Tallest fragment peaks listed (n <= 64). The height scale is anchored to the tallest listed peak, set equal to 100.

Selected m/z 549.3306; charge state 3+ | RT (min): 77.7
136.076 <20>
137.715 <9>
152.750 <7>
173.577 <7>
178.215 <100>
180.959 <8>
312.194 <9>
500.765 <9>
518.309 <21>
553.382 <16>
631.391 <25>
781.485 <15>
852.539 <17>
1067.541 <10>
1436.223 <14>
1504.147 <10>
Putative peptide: RILGLLDAYLK[+114.0429]TR (0.90)
Mods: a diglycine remnant of ubiquitin on K11
Molecular formula: C74H128N22O20
Calculated mass: 1644.9675 Da
Share of listed intensity explained: 39%
Backbone bonds with an ion: 5 of 12
Protein: Elongation factor 1-gamma (EEF1G, P26641)
Protein's organism: Homo sapiens
Observed mass: 1644.970 Da
Order not fixed by the main ion series: R1-L5, L6-D7, K11-R13
Peak identities:
136.076 <20> [immonium Y]
137.715 <9> [?]
152.750 <7> [?]
173.577 <7> [?]
178.215 <100> [?]
180.959 <8> [?]
312.194 <9> [?]
500.765 <9> [?]
518.309 <21> [y3]
553.382 <16> [b5]
631.391 <25> [y4]
781.485 <15> [b7]
852.539 <17> [b8]
1067.541 <10> [?]
1436.223 <14> [?]
1504.147 <10> [?]

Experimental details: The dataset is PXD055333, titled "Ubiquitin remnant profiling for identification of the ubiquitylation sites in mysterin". Organism of origin: Homo sapiens. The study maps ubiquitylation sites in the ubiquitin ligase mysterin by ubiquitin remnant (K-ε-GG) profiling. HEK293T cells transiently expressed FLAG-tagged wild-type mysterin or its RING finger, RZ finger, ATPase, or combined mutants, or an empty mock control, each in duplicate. Sample conditions: strain: HEK293T; material: cells; extract: K-ε-GG ubiquitin remnant peptide enrichment. The protein sample was treated with trypsin for digestion. Recorded with HCD fragmentation (instrument: Orbitrap Fusion Lumos).